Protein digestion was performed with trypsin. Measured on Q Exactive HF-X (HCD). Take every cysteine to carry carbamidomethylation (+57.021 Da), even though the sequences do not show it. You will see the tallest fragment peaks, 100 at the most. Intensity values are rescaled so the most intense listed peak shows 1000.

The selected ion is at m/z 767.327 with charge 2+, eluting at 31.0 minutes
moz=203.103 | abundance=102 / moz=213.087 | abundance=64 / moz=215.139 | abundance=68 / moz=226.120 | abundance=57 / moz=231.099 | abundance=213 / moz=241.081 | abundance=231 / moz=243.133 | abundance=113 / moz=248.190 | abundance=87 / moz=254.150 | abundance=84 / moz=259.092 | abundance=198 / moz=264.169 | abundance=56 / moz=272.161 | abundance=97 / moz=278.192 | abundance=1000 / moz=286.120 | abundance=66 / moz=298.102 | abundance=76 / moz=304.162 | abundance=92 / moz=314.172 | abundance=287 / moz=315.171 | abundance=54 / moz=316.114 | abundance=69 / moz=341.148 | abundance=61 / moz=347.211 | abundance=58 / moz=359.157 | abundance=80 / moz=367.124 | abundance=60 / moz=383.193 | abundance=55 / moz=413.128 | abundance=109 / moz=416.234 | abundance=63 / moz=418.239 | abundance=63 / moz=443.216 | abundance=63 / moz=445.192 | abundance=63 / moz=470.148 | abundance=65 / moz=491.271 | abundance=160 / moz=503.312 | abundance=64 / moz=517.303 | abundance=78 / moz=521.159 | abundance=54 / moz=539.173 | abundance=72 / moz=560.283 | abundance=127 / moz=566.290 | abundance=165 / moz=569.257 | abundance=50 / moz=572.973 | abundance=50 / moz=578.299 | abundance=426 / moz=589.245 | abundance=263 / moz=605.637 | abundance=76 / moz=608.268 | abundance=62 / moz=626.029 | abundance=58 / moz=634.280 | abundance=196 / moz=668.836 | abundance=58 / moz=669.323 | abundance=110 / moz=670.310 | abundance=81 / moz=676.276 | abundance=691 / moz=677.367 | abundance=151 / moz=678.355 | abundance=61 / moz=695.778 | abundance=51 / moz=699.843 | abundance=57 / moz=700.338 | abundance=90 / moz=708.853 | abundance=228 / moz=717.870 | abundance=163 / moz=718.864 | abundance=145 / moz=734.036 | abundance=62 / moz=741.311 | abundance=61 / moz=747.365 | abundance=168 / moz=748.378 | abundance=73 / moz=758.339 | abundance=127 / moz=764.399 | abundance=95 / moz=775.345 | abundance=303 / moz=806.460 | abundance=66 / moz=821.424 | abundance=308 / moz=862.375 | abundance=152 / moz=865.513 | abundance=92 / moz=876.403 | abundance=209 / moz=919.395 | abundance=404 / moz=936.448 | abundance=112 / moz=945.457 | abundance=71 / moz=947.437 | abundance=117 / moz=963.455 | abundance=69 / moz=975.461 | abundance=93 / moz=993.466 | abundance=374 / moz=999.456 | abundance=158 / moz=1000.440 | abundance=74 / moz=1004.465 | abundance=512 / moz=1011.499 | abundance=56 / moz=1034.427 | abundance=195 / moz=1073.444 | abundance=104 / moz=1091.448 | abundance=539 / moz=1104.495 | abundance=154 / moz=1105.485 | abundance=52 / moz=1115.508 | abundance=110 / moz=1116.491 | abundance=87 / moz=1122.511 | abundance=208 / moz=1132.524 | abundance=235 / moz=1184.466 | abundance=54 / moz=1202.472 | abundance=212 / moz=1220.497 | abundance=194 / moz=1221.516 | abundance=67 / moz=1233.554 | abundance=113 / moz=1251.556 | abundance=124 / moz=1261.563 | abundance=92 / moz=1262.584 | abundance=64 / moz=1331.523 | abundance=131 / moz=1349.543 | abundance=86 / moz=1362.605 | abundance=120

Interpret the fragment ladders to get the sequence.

Charge 2+ and m/z 767.327 put the neutral mass of the precursor at 1532.639 Da.

y ions, from the C-terminus, starting at water plus a proton (19.018):
y? 278.192: +259.174 = an unresolved gap
y? 445.192: +167.000 = S(+79.97)
y? 589.245: +144.053 = a gap that fits G + S (order open)
y? 676.276: +87.031 = S
y? 775.345: +99.069 = V
y? 862.375: +87.030 = S
y? 919.395: +57.020 = G
y? 1034.427: +115.032 = D
y? 1091.448: +57.021 = G
y? 1220.497: +129.049 = E
y? 1349.543: +129.046 = E
Step from the final y ion to the whole peptide (MH+): 184.10 = a gap that fits A + L/I, or P + S (order open)

b series, read from the N-terminus, beginning at a proton (1.007):
b? 314.172: +313.165 = an unresolved gap
b? 443.216: +129.044 = E

Combined: [184.10 Da]EEGDGSVS[144.053 Da]S[Phospho][259.174 Da]. These steps give only the mass of each gap.

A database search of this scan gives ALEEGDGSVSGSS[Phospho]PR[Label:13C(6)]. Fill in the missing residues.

The gap of 184.10 is AL, calculated 184.121.
The gap of 144.053 is GS, calculated 144.053.
The gap of 259.174 is PR[Label:13C(6)], calculated 259.174.
Total: 1532.645 Da calculated, 1532.639 Da from the precursor.

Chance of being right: 0.90
Peak assignments: 215.139 -> internal LE-CO | 231.099 -> internal EE-CO | 241.081 -> internal EE-H2O | 243.133 -> internal LE | 259.092 -> internal EE | 278.192 -> y(2) | 298.102 -> internal EEG-H2O | 314.172 -> b(3) | 316.114 -> internal EEG | 347.211 -> y(3)-H3PO4 | 359.157 -> internal DGSV | 443.216 -> b(4) | 445.192 -> y(3) | 491.271 -> y(5)-H3PO4 | 578.299 -> y(6)-H3PO4 | 589.245 -> y(5) | 676.276 -> y(6) | 677.367 -> y(7)-H3PO4 | 741.311 -> b(8)-H2O | 764.399 -> y(8)-H3PO4 | 775.345 -> y(7) | 821.424 -> y(9)-H3PO4 | 862.375 -> y(8) | 919.395 -> y(9) | 936.448 -> y(10)-H3PO4 | 993.466 -> y(11)-H3PO4 | 1034.427 -> y(10) | 1073.444 -> y(11)-H2O | 1091.448 -> y(11) | 1122.511 -> y(12)-H3PO4 | 1202.472 -> y(12)-H2O | 1220.497 -> y(12) | 1251.556 -> y(13)-H3PO4 | 1331.523 -> y(13)-H2O | 1349.543 -> y(13)